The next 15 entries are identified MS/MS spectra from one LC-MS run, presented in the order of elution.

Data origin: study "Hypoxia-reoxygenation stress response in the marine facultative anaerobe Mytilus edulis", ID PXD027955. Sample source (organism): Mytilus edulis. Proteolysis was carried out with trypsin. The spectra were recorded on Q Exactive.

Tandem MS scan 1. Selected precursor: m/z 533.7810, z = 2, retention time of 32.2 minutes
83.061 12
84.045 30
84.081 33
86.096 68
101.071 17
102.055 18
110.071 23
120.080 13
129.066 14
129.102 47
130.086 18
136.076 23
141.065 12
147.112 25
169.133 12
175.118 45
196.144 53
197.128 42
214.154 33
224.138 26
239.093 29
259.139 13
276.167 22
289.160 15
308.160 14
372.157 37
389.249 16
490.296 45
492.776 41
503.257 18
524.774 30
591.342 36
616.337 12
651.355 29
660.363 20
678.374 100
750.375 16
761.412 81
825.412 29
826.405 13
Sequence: QLM(ox)STTLTR
Conf.: very high
Other possibilities: none close
Matched intensity: 55%
Bond coverage: 7 of 8
Protein match: Uncharacterized protein (MEDL_28746, A0A8S3S9U1)
Residues the ladder does not order: Q1-L2
Annotation: 84.045 (immonium Q-NH3) | 86.096 (immonium L/I) | 101.071 (a1) | 175.118 (y1) | 214.154 (a2) | 224.138 (b2-H2O) | 259.139 (y2-NH3) | 276.167 (y2) | 372.157 (b3-NH3) | 389.249 (y3) | 490.296 (y4) | 524.774 (p-H2O++) | 591.342 (y5) | 660.363 (y6-H2O) | 678.374 (y6) | 761.412 (y7-CH4SO) | 825.412 (y7)

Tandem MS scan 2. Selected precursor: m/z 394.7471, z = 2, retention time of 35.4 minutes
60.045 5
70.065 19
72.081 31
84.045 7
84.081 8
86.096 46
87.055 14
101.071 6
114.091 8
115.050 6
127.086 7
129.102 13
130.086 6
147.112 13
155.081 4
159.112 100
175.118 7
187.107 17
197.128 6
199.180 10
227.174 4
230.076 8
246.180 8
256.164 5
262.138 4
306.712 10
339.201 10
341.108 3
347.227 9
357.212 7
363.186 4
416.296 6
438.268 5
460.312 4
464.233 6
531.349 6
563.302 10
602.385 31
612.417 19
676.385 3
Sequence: SVAALTVK
Conf.: very high
Other possibilities: none close
Matched intensity: 62%
Bond coverage: 6 of 7
Protein match: CAND1 (MEDL_44298, A0A8S3TDR3)
Residues the ladder does not order: S1-V2
Annotation: 60.045 (a1) | 72.081 (immonium V) | 84.081 (immonium K-NH3) | 86.096 (immonium L/I) | 129.102 (y1-H2O) | 130.086 (y1-NH3) | 147.112 (y1) | 159.112 (a2) | 187.107 (b2) | 246.180 (y2) | 256.164 (internal AAL) | 347.227 (y3) | 357.212 (internal AALT) | 460.312 (y4) | 531.349 (y5) | 602.385 (y6)

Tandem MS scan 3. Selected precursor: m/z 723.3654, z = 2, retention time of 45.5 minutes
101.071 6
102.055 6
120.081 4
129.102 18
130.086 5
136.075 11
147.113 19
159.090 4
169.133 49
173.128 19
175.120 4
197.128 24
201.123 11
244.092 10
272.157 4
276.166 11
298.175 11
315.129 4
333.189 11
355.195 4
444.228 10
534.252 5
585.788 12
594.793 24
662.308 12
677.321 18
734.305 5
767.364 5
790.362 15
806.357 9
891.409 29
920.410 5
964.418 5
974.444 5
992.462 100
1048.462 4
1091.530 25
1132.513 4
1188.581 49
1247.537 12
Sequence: SGLPVTTQQEETR
Conf.: very high
Other possibilities: none close
Matched intensity: 71%
Bond coverage: 9 of 12
Protein match: calcium/calmodulin-dependent protein kinase (MEDL_34569, A0A8S3SJZ9)
Residues the ladder does not order: S1-L3
Annotation: 101.071 (immonium Q) | 102.055 (immonium E) | 169.133 (internal PV-CO) | 173.128 (internal VT-CO) | 175.120 (y1) | 197.128 (internal PV) | 201.123 (internal VT) | 276.166 (y2) | 298.175 (internal PVT) | 355.195 (b4) | 534.252 (y4) | 585.788 (y10-H2O++) | 594.793 (y10++) | 662.308 (y5) | 790.362 (y6) | 891.409 (y7) | 974.444 (y8-H2O) | 992.462 (y8) | 1091.530 (y9) | 1188.581 (y10)

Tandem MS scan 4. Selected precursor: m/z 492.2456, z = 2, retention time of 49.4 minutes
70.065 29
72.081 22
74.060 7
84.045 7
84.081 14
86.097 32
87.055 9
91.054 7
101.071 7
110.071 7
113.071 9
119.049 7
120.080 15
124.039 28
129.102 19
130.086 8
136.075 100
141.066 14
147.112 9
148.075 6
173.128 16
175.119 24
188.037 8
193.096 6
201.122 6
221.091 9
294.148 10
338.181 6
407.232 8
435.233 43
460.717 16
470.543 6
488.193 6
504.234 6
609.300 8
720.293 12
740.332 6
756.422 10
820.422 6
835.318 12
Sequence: YGNLELM(ox)K
Conf.: very high
Other possibilities: none close
Matched intensity: 43%
Bond coverage: 5 of 7
Protein match: MRPS35 (MEDL_56066, A0A8S3UMS9)
Residues the ladder does not order: N3-E5
Annotation: 84.045 (immonium E-H2O) | 84.081 (immonium K-NH3) | 86.097 (immonium L/I) | 87.055 (immonium N) | 129.102 (y1-H2O) | 130.086 (y1-NH3) | 136.075 (immonium Y) | 147.112 (y1) | 193.096 (a2) | 221.091 (b2) | 294.148 (y2) | 407.232 (y3) | 756.422 (y7-CH4SO) | 820.422 (y7)

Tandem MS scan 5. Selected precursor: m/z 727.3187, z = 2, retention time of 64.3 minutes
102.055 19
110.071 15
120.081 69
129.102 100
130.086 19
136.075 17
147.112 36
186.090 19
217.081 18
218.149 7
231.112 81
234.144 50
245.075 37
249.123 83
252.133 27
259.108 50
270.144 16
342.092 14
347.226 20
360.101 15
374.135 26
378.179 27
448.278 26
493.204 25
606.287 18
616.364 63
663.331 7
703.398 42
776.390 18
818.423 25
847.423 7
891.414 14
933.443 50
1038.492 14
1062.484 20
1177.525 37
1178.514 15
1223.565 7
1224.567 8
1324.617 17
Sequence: EFDEDDSPATISK
Conf.: very high
Other possibilities: none close
Matched intensity: 73%
Bond coverage: 10 of 12
Protein match: TXNDC5 (MEDL_68026, A0A8S3VG93)
Residues the ladder does not order: E1-F2, P8-A9
Annotation: 102.055 (a1) | 120.081 (immonium F) | 129.102 (y1-H2O) | 130.086 (y1-NH3) | 147.112 (y1) | 217.081 (internal DE-CO) | 234.144 (y2) | 245.075 (internal DE) | 249.123 (a2) | 252.133 (internal PAT-H2O) | 259.108 (b2-H2O) | 270.144 (internal PAT) | 342.092 (internal DED-H2O) | 347.226 (y3) | 360.101 (internal DED) | 374.135 (b3-H2O) | 448.278 (y4) | 616.364 (y6) | 703.398 (y7) | 818.423 (y8) | 933.443 (y9) | 1062.484 (y10) | 1177.525 (y11)

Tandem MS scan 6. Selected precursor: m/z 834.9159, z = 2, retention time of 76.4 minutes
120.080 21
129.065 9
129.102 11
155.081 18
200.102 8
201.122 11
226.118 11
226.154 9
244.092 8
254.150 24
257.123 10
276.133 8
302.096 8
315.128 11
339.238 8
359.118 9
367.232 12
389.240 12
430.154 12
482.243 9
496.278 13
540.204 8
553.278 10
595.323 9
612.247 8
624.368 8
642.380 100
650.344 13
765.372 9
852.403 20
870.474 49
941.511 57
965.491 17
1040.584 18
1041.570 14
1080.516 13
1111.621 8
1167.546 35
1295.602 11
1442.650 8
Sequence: GAAGADDAVAPMPGVIEK
Conf.: very high
Other possibilities: none close
Matched intensity: 64%
Bond coverage: 9 of 17
Residues the ladder does not order: G1-A2, A5-D7, P11-M12, P13-V15, I16-K18
Annotation: 129.065 (b2) | 129.102 (y1-H2O) | 155.081 (internal PG) | 200.102 (b3) | 244.092 (internal GAD) | 254.150 (internal PGV) | 257.123 (b4) | 302.096 (internal ADD) | 315.128 (internal AGAD) | 359.118 (internal GADD) | 367.232 (internal PGVI) | 389.240 (y3) | 482.243 (internal PMPGV) | 496.278 (internal PGVIE) | 540.204 (b7-H2O) | 595.323 (internal PMPGVI) | 624.368 (y6-H2O) | 642.380 (y6) | 870.474 (y8) | 941.511 (y9) | 1040.584 (y10) | 1111.621 (y11)

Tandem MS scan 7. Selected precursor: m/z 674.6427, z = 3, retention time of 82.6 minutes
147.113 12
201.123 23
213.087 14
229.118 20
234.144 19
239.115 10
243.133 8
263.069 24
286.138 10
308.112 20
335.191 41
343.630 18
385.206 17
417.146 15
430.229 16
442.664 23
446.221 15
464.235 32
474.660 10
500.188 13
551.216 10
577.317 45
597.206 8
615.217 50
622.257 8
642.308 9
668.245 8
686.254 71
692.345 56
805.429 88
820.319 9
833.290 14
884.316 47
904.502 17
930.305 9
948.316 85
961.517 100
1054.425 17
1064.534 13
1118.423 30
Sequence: HTNM(ox)DAM(ox)DLGVLDIETSK
Conf.: very high
Other possibilities: none close
Matched intensity: 92%
Bond coverage: 15 of 17
Protein match: DUOX (MEDL_49121, A0A8S3TS27)
Residues the ladder does not order: H1-T2, N3-M4
Annotation: 147.113 (y1) | 201.123 (internal DL-CO) | 229.118 (internal DL) | 234.144 (y2) | 239.115 (b2) | 243.133 (internal IE) | 263.069 (internal M(ox)D) | 286.138 (internal DLG) | 308.112 (b5++) | 335.191 (y3) | 343.630 (b6++) | 385.206 (internal DLGV) | 417.146 (b7++) | 446.221 (y4-H2O) | 464.235 (y4) | 474.660 (b8++) | 500.188 (b4) | 551.216 (b5-CH4SO) | 577.317 (y5) | 597.206 (b5-H2O) | 615.217 (b5) | 622.257 (b6-CH4SO) | 668.245 (b6-H2O) | 686.254 (b6) | 692.345 (y6) | 805.429 (y7) | 833.290 (b7) | 884.316 (b8-CH4SO) | 904.502 (y8) | 930.305 (b8-H2O) | 948.316 (b8) | 961.517 (y9) | 1054.425 (b10-CH4SO) | 1118.423 (b10)

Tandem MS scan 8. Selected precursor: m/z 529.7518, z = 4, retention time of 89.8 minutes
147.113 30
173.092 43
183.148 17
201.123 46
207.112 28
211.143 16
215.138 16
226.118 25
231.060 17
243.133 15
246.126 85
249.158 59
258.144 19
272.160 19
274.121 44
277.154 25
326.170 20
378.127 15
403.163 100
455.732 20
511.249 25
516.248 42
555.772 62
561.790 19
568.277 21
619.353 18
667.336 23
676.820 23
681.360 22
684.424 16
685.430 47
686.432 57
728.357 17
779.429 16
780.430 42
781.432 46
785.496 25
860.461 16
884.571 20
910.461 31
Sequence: C(cam)IELFDDIAEDKDNYKK
Conf.: high
Other possibilities: none close
Matched intensity: 38%
Bond coverage: 7 of 16
Protein match: HSP90A (MEDL_57432, A0A8S3UNI6)
Residues the ladder does not order: C1-I2, F5-I8, A9-E10, D11-K12, D13-K16
Annotation: 147.113 (y1) | 246.126 (a2) | 274.121 (b2) | 378.127 (internal FDD) | 403.163 (b3) | 455.732 (y7++) | 511.249 (y8-H2O++) | 516.248 (b4) | 555.772 (y9++) | 667.336 (y5) | 910.461 (y7)

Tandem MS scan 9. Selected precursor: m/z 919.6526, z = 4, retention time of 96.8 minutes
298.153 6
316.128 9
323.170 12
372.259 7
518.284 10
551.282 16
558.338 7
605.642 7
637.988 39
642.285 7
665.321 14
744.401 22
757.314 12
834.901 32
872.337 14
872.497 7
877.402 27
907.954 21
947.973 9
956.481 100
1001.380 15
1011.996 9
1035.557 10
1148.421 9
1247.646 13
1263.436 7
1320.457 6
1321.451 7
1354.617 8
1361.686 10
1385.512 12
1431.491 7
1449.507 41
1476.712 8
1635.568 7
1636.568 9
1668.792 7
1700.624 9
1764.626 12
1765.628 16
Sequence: KPDDWDDEM(ox)DGEWEPPQIDNPDYKGEWKPK
Conf.: very high
Other possibilities: none close
Matched intensity: 87%
Bond coverage: 19 of 29
Protein match: Calreticulin (MEDL_18512, A0A8S3R7D4)
Residues the ladder does not order: K1-W5, P16-I18, P21-D22, G25-E26, K28-K30
Annotation: 316.128 (internal EW) | 323.170 (b3-H2O) | 372.259 (y3) | 518.284 (y8++) | 551.282 (internal PPQID) | 558.338 (y4) | 605.642 (y15+++) | 637.988 (y16+++) | 642.285 (b5) | 665.321 (internal PPQIDN) | 744.401 (y6) | 757.314 (b6) | 872.337 (b7) | 872.497 (y7) | 907.954 (y15++) | 947.973 (y16-NH3++) | 956.481 (y16++) | 1001.380 (b8) | 1011.996 (y17-H2O++) | 1035.557 (y8) | 1148.421 (b9) | 1247.646 (y10) | 1263.436 (b10) | 1320.457 (b11) | 1321.451 (b11 isotope) | 1361.686 (y11) | 1385.512 (b12-CH4SO) | 1431.491 (b12-H2O) | 1449.507 (b12) | 1476.712 (y12) | 1635.568 (b13) | 1636.568 (b13 isotope) | 1700.624 (b14-CH4SO) | 1764.626 (b14) | 1765.628 (b14 isotope)

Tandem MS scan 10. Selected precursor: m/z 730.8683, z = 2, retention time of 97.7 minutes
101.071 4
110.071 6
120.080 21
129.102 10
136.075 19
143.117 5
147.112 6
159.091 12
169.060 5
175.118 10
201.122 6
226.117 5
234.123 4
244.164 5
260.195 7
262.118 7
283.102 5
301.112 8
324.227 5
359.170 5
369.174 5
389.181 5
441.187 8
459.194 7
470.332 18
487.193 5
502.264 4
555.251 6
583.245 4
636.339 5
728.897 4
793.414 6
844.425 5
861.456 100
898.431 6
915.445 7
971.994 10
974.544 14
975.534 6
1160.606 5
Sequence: EGNWLPQYIANR
Conf.: high
Other possibilities: none close
Matched intensity: 58%
Bond coverage: 5 of 11
Protein match: Glycogen debranching enzyme (MEDL_17032, A0A8S3R488)
Residues the ladder does not order: E1-N3, P6-Q7, Y8-N11
Annotation: 101.071 (immonium Q) | 136.075 (immonium Y) | 159.091 (immonium W) | 169.060 (b2-H2O) | 175.118 (y1) | 226.117 (internal PQ) | 283.102 (b3-H2O) | 301.112 (b3) | 389.181 (internal PQY) | 459.194 (a4) | 487.193 (b4) | 502.264 (internal LPQY) | 583.245 (b5-NH3) | 636.339 (y5) | 844.425 (y7-NH3) | 861.456 (y7) | 974.544 (y8) | 1160.606 (y9)

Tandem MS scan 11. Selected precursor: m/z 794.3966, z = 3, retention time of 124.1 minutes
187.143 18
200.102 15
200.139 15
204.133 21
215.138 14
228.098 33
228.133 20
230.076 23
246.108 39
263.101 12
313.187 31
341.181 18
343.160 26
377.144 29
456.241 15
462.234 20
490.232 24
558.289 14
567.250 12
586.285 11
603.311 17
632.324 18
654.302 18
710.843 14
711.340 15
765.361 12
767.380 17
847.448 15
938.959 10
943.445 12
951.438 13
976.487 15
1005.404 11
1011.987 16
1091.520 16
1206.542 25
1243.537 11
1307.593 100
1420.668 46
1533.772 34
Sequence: SGTIFDNILITDDESKAEEVGK
Conf.: very high
Other possibilities: none close
Matched intensity: 75%
Bond coverage: 11 of 21
Protein match: Calreticulin (MEDL_18512, A0A8S3R7D4)
Residues the ladder does not order: S1-T3, F5-I8, S15-K16, A17-V20, G21-K22
Annotation: 187.143 (internal TI-CO) | 200.139 (internal KA) | 204.133 (y2) | 215.138 (internal TI) | 228.098 (b3-H2O) | 228.133 (internal NI) | 230.076 (internal DN) | 246.108 (b3) | 263.101 (internal FD) | 341.181 (b4-H2O) | 343.160 (internal DNI) | 377.144 (internal FDN) | 456.241 (internal DNIL) | 632.324 (y6) | 654.302 (y12++) | 710.843 (y13++) | 711.340 (y13++ isotope) | 767.380 (y14++) | 847.448 (y8) | 976.487 (y9) | 1011.987 (y18++) | 1091.520 (y10) | 1206.542 (y11) | 1307.593 (y12) | 1420.668 (y13) | 1533.772 (y14)

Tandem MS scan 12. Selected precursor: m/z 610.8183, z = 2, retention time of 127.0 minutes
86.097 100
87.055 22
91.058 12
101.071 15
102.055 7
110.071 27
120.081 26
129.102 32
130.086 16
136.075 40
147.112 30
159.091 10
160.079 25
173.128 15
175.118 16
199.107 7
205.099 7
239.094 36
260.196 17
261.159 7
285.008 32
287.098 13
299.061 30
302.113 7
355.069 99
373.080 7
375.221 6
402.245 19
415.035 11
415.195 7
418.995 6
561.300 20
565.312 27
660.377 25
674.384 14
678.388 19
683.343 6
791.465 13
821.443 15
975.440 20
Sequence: GDNLFIWDIK
Conf.: very high
Other possibilities: none close
Matched intensity: 38%
Bond coverage: 7 of 9
Protein match: UBE2Q (MEDL_34767, A0A8S3SRH1)
Residues the ladder does not order: G1-N3
Annotation: 86.097 (immonium L/I) | 87.055 (immonium N) | 120.081 (immonium F) | 129.102 (y1-H2O) | 130.086 (y1-NH3) | 147.112 (y1) | 159.091 (immonium W) | 260.196 (y2) | 287.098 (b3) | 375.221 (y3) | 415.195 (internal IWD) | 561.300 (y4) | 674.384 (y5) | 821.443 (y6)

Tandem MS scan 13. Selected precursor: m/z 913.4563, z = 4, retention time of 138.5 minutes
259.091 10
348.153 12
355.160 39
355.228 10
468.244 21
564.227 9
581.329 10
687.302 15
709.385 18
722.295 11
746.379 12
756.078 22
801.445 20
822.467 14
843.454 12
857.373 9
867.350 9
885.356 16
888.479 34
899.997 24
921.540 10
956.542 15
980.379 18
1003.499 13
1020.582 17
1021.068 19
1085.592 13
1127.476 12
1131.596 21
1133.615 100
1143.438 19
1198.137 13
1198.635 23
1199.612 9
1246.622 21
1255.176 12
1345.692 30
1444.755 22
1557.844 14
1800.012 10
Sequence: EEPYSSETGYLEPEQILQLVVDKDSPTAGEAKK
Conf.: very high
Other possibilities: none close
Matched intensity: 73%
Bond coverage: 16 of 32
Protein match: Guanylate cyclase (MEDL_20073, A0A8S3RGD5)
Residues the ladder does not order: P3-G9, P13-Q15, P26-K33
Annotation: 259.091 (b2) | 348.153 (internal PYS) | 355.160 (internal PEQ) | 468.244 (internal PEQI) | 564.227 (internal PYSSE) | 581.329 (internal PEQIL) | 709.385 (internal PEQILQ) | 756.078 (y21+++) | 801.445 (y8) | 843.454 (y16++) | 888.479 (y9) | 899.997 (y17++) | 956.542 (y18++) | 980.379 (b9) | 1003.499 (y10) | 1131.596 (y11) | 1133.615 (y21++) | 1143.438 (b10) | 1198.137 (y22++) | 1198.635 (y22++ isotope) | 1246.622 (y12) | 1345.692 (y13) | 1444.755 (y14) | 1557.844 (y15)

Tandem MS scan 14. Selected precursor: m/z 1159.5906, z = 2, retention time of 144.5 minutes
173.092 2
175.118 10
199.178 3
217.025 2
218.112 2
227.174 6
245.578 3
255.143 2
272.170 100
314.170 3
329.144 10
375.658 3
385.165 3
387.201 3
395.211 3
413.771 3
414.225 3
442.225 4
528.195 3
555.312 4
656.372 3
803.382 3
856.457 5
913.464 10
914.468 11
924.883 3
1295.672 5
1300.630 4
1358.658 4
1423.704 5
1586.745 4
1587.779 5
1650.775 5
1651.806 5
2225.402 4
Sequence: LLAEQLYENAM(ox)IGAGLLDDPR
Conf.: high
Other possibilities: none close
Matched intensity: 70%
Bond coverage: 9 of 20
Protein match: TRAP1 (MEDL_12079, A0A8S3QNR0)
Residues the ladder does not order: A3-Q5, Y7-E8, N9-I12, A14-D18
Annotation: 175.118 (y1) | 199.178 (a2) | 227.174 (b2) | 255.143 (y2-NH3) | 272.170 (y2) | 314.170 (internal LAE) | 329.144 (internal AEQ) | 387.201 (y3) | 442.225 (internal LAEQ) | 555.312 (b5) | 856.457 (y8) | 913.464 (y9) | 1358.658 (y13) | 1423.704 (y14-CH4SO) | 1650.775 (y15)

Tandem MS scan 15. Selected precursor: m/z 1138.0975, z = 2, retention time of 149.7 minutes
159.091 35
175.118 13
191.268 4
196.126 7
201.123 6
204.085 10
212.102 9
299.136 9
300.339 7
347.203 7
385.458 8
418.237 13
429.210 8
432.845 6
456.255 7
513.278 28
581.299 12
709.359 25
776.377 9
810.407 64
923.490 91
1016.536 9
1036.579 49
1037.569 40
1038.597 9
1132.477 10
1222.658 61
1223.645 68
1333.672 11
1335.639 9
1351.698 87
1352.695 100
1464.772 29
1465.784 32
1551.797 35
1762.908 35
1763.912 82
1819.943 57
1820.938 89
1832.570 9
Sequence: VGIWGPNSIEWILTQYATAR
Conf.: very high
Other possibilities: none close
Matched intensity: 76%
Bond coverage: 14 of 19
Residues the ladder does not order: V1-W4, P6-N7, T18-A19
Annotation: 159.091 (immonium W) | 175.118 (y1) | 201.123 (internal SI) | 212.102 (internal PN) | 299.136 (internal PNS) | 347.203 (y3) | 418.237 (y4) | 429.210 (internal IEW) | 456.255 (b4) | 513.278 (b5) | 581.299 (y5) | 709.359 (y6) | 810.407 (y7) | 923.490 (y8) | 1036.579 (y9) | 1222.658 (y10) | 1333.672 (y11-H2O) | 1351.698 (y11) | 1352.695 (b12) | 1464.772 (y12) | 1465.784 (b13) | 1551.797 (y13) | 1762.908 (y15) | 1819.943 (y16) | 1820.938 (y16 isotope)